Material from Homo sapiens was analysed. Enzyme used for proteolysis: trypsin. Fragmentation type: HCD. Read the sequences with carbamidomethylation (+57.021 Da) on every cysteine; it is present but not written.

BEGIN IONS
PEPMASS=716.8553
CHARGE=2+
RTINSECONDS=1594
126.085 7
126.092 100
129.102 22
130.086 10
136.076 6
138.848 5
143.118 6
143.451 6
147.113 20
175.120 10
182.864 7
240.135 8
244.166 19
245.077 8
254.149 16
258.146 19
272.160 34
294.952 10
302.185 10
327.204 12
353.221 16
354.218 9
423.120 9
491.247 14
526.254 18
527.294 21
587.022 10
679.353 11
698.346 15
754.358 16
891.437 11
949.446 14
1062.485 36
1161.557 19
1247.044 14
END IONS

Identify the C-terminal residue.
Lysine, written K.

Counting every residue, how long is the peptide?
12 amino acid residues.

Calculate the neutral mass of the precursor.
With 1.00728 as the proton mass, (m/z − 1.00728) × 2 = 1431.696 Da.

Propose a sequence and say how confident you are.
[Acetyl]-KTVNGHLDSYEK
Estimated probability: 0.90
Other candidates: K[Acetyl]TVNGHLDSYEK, 0.05
The site of the modification is ambiguous.

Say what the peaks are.
1062.485 y9, 272.160 b2, 129.102 y1-H2O, 147.113 y1, 258.146 y2-H2O, 1161.557 y10, 244.166 a2, 526.254 y4, 254.149 b2-H2O, 353.221 b3-H2O, 754.358 y6, 679.353 b6, 130.086 y1-NH3, 143.118 a1, 136.076 Imm-Y

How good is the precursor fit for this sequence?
-2.3 ppm, based on a calculated m/z of 716.8570.

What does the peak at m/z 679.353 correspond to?
The ion observed at m/z 679.353 is b6. It represents the first 6 residues (KTVNGH), charge 1+.

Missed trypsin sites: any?
The missed-cleavage count is 1, with no cut after K1.

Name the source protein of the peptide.
Suppressor of cytokine signaling 3 (SOCS3, O14543), residues 195 to 206.